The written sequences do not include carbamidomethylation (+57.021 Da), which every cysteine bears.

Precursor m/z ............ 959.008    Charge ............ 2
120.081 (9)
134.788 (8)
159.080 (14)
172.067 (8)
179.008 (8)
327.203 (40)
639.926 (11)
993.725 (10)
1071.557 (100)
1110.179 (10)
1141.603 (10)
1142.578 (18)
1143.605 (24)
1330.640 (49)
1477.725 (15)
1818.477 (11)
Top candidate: LVNLFGMAPQNALEMLR
Confidence: 0.90
Modifications: none
Calculated monoisotopic mass: 1916.0012 Da
Explained intensity: 67%
Cleavages seen: 5 of 16
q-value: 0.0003
Species: Trypanosoma brucei
Precursor neutral mass: 1916.001 Da
Labelled peaks: imm(F) (120.081); b_3 (327.203); b_10 (1071.557); y_10 (1142.578); y_12 (1330.640); y_13 (1477.725)

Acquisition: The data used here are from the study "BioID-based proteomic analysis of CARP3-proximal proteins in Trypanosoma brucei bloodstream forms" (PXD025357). The sample was sourced from Trypanosoma brucei. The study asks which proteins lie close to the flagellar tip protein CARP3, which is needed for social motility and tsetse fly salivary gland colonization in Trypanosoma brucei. The sample: material: cells; time: bloodstream form. The proteins underwent trypsin digestion. Instrument for these spectra: Q Exactive. Fragment m/z values are singly charged equivalents where a charge could be assigned, and as recorded otherwise.